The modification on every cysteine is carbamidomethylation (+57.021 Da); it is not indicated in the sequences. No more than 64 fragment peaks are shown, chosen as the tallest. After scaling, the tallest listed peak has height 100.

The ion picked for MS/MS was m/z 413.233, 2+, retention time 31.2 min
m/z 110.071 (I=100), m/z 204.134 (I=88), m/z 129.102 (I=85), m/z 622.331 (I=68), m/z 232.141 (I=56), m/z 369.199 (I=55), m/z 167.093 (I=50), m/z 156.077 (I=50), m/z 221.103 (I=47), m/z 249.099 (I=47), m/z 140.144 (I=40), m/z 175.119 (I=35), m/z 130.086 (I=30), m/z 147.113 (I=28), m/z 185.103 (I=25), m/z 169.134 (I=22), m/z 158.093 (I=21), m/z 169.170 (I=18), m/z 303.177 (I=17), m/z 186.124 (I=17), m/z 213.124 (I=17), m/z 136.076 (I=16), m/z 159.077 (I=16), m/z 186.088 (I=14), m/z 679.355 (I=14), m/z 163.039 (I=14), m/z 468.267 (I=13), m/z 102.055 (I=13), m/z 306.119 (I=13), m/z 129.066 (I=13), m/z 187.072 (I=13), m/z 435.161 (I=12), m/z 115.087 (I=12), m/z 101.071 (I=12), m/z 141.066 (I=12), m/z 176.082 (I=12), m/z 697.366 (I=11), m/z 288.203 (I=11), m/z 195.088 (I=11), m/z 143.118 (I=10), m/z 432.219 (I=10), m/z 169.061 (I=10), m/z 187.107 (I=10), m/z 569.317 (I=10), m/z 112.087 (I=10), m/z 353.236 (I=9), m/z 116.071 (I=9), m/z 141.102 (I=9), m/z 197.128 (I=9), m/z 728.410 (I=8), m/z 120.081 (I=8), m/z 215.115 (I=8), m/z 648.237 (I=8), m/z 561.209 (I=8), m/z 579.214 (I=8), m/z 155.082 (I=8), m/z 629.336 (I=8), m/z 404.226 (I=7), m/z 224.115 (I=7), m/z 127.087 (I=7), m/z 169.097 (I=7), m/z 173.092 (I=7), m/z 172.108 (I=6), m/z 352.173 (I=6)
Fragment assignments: 112.087 (Imm-R-17), 129.102 (y1-18), 130.086 (y1-17), 147.113 (y1), 169.134 (a2), 186.124 (y2-18), 187.107 (y2-17), 197.128 (b2), 204.134 (y2), 353.236 (b3), 404.226 (parent-18^2), 622.331 (b6), 629.336 (y6), 679.355 (b7), 728.410 (y7)
Ranking:
1) PVRGPDGK (confidence 0.98)
Modified residues: none | Theoretical neutral mass: 824.4505 Da | Bond coverage: 5 of 7 | Source protein: Serine protease inhibitor Kazal-type 5 (SPINK5, Q9NQ38) | Protein's organism: Homo sapiens | Measured neutral mass: 824.451 Da | Specificity: one end was not made by the enzyme | Stretches of unproven order: G4-D6

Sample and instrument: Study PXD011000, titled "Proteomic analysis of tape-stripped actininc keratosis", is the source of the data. The material is from Homo sapiens. Experimental condition: material: skin stratum corneum (tape strip); clinical group: actinic keratosis lesion. Protein digestion was performed with trypsin. Instrument = Q Exactive; fragmentation = HCD.